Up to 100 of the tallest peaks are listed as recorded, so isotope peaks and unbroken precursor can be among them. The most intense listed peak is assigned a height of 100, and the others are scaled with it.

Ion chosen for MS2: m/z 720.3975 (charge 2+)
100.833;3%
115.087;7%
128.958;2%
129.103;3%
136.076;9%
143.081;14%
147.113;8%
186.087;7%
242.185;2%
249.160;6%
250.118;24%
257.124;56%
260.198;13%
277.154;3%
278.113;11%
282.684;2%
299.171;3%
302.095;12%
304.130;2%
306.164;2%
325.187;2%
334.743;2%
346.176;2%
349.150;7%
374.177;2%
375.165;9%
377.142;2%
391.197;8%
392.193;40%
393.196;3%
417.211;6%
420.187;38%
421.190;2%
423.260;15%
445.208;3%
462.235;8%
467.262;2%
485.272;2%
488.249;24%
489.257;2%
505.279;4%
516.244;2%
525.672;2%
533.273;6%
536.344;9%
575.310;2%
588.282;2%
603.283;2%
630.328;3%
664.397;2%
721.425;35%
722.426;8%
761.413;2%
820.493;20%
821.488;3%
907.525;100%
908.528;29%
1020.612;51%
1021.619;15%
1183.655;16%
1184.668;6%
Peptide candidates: {"AANYISVGQLYLK": "very strong, 99%"}
Calculated mass: 1438.7820 Da; Cleavages seen: 10 of 12; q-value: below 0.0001; From protein: Probable phosphoketolase (BSQ49_05445, A0A3Q8CC37); Measured neutral mass: 1438.780 Da; Stretches of unproven order: V7-G8
Marked peaks:
y1: 147.113
y2: 260.198
y3: 423.260
y4: 536.344
y5: 664.397
y7: 820.493
y8: 907.525
y9: 1020.612
b2: 143.081
b3: 257.124
b4: 420.187
b5: 533.273
y1-H2O: 129.103
y2-H2O: 242.185
b5-NH3: 516.244
b6-NH3: 603.283
a2: 115.087
a4: 392.193
a5: 505.279
AN internal: 186.087
YI-CO internal: 249.160
NY-CO internal: 250.118
YI internal: 277.154
NY internal: 278.113
GQL internal: 299.171
ANY internal: 349.150
NYI internal: 391.197
ANYI internal: 462.235
immonium Y: 136.076
a4 isotope: 393.196
b4 isotope: 421.190
y8 isotope: 908.528
y9 isotope: 1021.619

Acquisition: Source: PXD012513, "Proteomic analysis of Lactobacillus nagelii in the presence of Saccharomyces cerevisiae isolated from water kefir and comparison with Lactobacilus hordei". Sample details: organism: Liquorilactobacillus hordei; strain: TMW 1.1822; material: whole culture cells; treatment: none (single culture); time: 10 hour; medium: water kefir medium. For digestion, trypsin was used. Fragment spectra were generated by HCD and measured on Q Exactive HF.